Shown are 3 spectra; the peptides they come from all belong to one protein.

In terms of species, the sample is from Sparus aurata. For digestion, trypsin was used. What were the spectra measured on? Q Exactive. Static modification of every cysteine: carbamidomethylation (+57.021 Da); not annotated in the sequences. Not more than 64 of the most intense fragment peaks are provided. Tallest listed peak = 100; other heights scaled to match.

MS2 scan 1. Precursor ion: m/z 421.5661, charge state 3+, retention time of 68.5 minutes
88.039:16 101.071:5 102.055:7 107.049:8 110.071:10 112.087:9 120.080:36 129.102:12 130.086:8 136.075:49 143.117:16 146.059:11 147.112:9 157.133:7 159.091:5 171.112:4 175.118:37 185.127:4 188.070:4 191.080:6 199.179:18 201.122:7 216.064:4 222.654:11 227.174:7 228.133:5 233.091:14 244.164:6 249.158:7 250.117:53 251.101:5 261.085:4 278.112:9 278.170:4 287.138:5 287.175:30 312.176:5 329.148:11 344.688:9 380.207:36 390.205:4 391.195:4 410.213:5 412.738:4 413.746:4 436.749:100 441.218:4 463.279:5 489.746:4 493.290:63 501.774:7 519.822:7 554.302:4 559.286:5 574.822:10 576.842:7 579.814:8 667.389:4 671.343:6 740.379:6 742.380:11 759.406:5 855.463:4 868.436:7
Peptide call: NYILADELRR [0.99]
Peak labels:
ion	m/z
y1	175.12
y3(2+)	222.65
y4(2+)	287.18
y5(2+)	344.69
y6	759.41
y6(2+)	380.21
y7(2+)	436.75
y8(2+)	493.29
y9(2+)	574.82
b2	278.11
b3	391.20
y4-H2O(2+)	278.17
y5-NH3	671.34
y6-NH3	742.38
y7-NH3	855.46
b2-NH3	261.09
a2	250.12
int LA-CO	157.13
int LA	185.13
int IL-CO	199.18
int IL	227.17
D immonium	88.04
E immonium	102.06
R-NH3 immonium	112.09
Y immonium	136.08
Probable co-eluting peptide: AVVQQWLEHR (3+, m/z 422.56): b2 171.11, y2 312.18, y3 441.22, y4 554.30, y5 740.38, y6 868.44

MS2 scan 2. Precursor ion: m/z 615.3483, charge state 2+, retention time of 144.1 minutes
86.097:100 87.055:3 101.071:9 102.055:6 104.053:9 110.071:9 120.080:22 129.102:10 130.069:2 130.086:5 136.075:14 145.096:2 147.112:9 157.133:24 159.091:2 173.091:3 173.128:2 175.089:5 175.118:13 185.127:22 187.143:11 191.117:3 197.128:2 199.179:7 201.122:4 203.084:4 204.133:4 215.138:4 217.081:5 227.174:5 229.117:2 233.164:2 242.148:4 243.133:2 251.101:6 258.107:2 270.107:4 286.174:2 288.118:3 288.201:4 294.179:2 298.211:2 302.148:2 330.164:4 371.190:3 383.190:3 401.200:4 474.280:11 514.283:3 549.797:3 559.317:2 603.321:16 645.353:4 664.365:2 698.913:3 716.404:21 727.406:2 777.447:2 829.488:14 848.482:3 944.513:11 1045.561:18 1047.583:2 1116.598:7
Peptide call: LATDLLEWIR [0.99]
Peak labels:
ion	m/z
y1	175.12
y2	288.20
y3	474.28
y4	603.32
y5	716.40
y6	829.49
y7	944.51
y8	1045.56
y9	1116.60
b2	185.13
b3	286.17
b4	401.20
b5	514.28
y9-H2O(2+)	549.80
b4-H2O	383.19
a2	157.13
int AT-CO	145.10
int AT	173.09
int LL-CO	199.18
int DL-CO	201.12
int LE-CO	215.14
int TD	217.08
int LL	227.17
int DL	229.12
int LE	243.13
int ATD-H2O	270.11
int ATD	288.12
int TDL	330.16
L/I immonium	86.10
E immonium	102.06
W immonium	159.09

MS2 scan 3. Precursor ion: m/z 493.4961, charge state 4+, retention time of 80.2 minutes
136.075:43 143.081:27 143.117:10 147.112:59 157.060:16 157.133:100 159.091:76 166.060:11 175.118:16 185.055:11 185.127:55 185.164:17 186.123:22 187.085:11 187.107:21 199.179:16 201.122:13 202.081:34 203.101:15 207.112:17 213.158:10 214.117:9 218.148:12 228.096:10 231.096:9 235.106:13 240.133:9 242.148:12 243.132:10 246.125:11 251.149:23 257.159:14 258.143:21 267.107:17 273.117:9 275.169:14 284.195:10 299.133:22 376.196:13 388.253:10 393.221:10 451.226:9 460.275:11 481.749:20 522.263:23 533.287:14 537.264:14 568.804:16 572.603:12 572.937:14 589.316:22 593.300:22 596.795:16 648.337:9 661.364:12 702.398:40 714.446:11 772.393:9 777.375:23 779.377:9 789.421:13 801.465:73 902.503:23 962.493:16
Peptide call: AAIHEAWTEGKEEMLQK [0.99]
Peak labels:
ion	m/z
y1	147.11
y2	275.17
y3	388.25
y5	648.34
y6	777.38
y8	962.49
y8(2+)	481.75
y10(2+)	596.80
y14(3+)	572.60
b2	143.08
b4	393.22
b5	522.26
b6	593.30
b7	779.38
y2-H2O	257.16
y2-NH3	258.14
y9-H2O(2+)	537.26
int AIHE	451.23
W immonium	159.09
y14(3+) iso1	572.94
Probable co-eluting peptide: SNAAAYLQHLTYK (3+, m/z 493.92): b2 202.08, b3 273.12, y5 661.36, y6 789.42, y7 902.50

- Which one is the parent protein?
  Actinin, alpha 1 (ACTN1, A0A671YBY3).

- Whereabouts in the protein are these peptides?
  LATDLLEWIR (282-291), AAIHEAWTEGKEEMLQK (403-419), NYILADELRR (863-872).

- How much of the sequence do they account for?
  37 of the 914 residues, or 4%.